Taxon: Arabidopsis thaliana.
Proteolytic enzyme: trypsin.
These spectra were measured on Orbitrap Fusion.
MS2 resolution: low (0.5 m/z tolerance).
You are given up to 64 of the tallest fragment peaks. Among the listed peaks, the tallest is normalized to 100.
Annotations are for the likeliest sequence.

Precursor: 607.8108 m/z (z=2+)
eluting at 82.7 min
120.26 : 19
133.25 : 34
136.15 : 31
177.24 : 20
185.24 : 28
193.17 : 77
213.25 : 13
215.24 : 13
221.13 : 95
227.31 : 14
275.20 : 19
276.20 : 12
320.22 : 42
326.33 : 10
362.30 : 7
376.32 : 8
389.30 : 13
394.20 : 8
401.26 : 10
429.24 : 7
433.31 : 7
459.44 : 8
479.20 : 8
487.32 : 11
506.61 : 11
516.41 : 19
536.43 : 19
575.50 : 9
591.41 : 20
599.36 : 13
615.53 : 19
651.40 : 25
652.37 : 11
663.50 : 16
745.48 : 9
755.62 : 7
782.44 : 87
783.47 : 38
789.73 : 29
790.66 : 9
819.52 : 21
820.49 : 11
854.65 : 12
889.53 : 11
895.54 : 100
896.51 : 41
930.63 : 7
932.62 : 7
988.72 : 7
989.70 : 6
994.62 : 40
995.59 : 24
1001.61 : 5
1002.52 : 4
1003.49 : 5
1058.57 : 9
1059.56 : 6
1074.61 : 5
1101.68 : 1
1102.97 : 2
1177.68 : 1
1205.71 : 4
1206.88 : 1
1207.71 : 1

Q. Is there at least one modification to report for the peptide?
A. None to report.

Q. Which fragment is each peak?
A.
  276.20 y2 +EK
  389.30 y3 +L
  536.43 y4 +F
  651.40 y5 +D
  326.33 y5^2
  782.44 y6 +M
  895.54 y7 +I
  994.62 y8 +V
  221.13 b2 +GY
  320.22 b3 +V
  433.31 b4 +I
  193.17 a2
  120.26 F immonium
  136.15 Y immonium
  652.37 y5 isotope
  783.47 y6 isotope
  896.51 y7 isotope
  995.59 y8 isotope

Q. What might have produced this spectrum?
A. GYVIMDFLEK
Probability: 0.99
Runners-up: none

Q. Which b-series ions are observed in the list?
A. b2, b3 and b4.

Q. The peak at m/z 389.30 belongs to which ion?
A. m/z 389.30 corresponds to y3, i.e. the last 3 residues (LEK), charge 1+.